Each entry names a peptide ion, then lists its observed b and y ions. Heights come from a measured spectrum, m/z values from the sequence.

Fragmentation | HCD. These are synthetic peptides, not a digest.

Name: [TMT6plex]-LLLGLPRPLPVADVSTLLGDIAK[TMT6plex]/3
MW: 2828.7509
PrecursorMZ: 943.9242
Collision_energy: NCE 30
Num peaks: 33
343.254 174 b1
376.276 369 y1
447.313 413 y2
456.338 152 b2
496.845 65 b7++
560.397 413 y3
569.422 152 b3
626.444 43 b4
675.424 239 y4
699.974 43 b11++
732.445 999 y5
735.492 87 b12++
739.528 130 b5
793.006 717 b13++
842.540 152 b14++
845.529 478 y6
886.056 195 b15++
936.580 434 b16++
958.613 152 y7
993.122 760 b17++
1046.122 130 y18++
1049.664 760 b18++
1059.661 109 y8
1078.174 217 b19++
1131.175 261 y20++
1135.688 717 b20++
1146.693 130 y9
1187.717 195 y21++
1192.230 282 b21++
1227.749 174 b22++
1244.259 326 y22++
1245.762 261 y10
1431.826 43 y12

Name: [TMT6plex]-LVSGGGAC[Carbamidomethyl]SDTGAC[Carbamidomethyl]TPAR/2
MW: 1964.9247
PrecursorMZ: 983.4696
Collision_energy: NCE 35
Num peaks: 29
175.119 260 y1
343.209 170 y3
343.254 929 b1
442.323 559 b2
444.257 60 y4
529.355 240 b3
586.376 80 b4
604.287 50 y5
643.398 130 b5
675.324 40 y6
700.419 140 b6
732.346 100 y7
771.456 190 b7
833.393 999 y8
931.487 100 b8
948.420 60 y9
1035.452 110 y10
1133.546 450 b10
1195.483 100 y11
1266.520 60 y12
1291.615 80 b12
1323.542 80 y13
1362.652 100 b13
1380.563 130 y14
1437.585 280 y15
1522.683 80 b14
1524.617 619 y16
1623.685 490 y17
1791.820 80 b17

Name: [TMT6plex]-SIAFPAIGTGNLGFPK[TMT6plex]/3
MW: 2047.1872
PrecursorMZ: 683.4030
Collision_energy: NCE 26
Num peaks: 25
237.168 40 y2++
310.702 20 y3++
376.276 60 y1
395.755 10 y5++
430.286 10 b2
473.328 999 y2
501.323 50 b3
560.322 20 y9++
616.864 20 y10++
620.397 160 y3
648.392 280 b4
677.418 829 y4
700.909 10 y12++
790.502 80 y5
816.482 310 b6
904.545 50 y6
929.566 360 b7
961.567 50 y7
986.587 90 b8
1062.615 20 y8
1087.635 50 b9
1119.636 40 y9
1144.656 40 b10
1258.699 40 b11
1428.805 10 b13

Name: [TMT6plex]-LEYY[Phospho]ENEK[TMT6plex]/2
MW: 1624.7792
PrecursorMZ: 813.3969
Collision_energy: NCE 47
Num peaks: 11
343.254 699 b1
376.276 410 y1
472.297 999 b2
505.318 150 y2
619.361 120 y3
635.360 330 b3
748.404 60 y4
878.390 60 b4
991.434 20 y5
1007.432 30 b5
1121.475 20 b6

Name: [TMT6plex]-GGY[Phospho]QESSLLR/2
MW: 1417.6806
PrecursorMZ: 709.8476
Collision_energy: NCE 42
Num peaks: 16
175.119 999 y1
287.192 140 b1
288.203 160 y2
344.213 120 b2
401.287 90 y3
488.319 90 y4
575.351 240 y5
587.243 220 b3
704.394 40 y6
715.301 190 b4
832.452 30 y7
844.344 140 b5
931.376 40 b6
1018.408 50 b7
1131.492 20 b8
1132.503 30 y9

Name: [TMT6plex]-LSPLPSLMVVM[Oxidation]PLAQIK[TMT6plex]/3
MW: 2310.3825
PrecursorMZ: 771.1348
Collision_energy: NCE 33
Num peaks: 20
343.254 69 b1
376.276 379 y1
430.286 34 b2
449.800 276 y6++
489.360 207 y2
523.318 138 y7++
617.418 241 y3
640.423 276 b4
688.456 276 y4
801.540 69 y5
824.508 138 b6
898.592 999 y6
937.592 276 b7
985.075 34 y16++
1045.628 172 y7
1068.632 276 b8
1144.696 69 y8
1167.701 172 b9
1266.769 138 b10
1413.805 103 b11

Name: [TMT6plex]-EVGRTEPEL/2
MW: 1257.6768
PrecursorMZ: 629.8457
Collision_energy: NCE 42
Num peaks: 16
132.102 110 y1
261.145 120 y2
336.206 539 b4++
358.197 759 y3
359.213 929 b1
386.729 210 b5++
450.743 30 y8++
451.251 999 b6++
458.281 490 b2
499.777 100 b7++
515.303 400 b3
564.298 420 b8++
671.404 40 b4
801.410 90 y7
900.479 400 y8
901.494 210 b6

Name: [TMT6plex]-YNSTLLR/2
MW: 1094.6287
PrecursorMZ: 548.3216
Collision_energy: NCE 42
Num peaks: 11
175.119 999 y1
288.203 70 y2
393.234 190 b1
401.287 50 y3
502.335 30 y4
507.276 180 b2
589.367 50 y5
594.308 210 b3
695.356 450 b4
703.410 100 y6
808.440 170 b5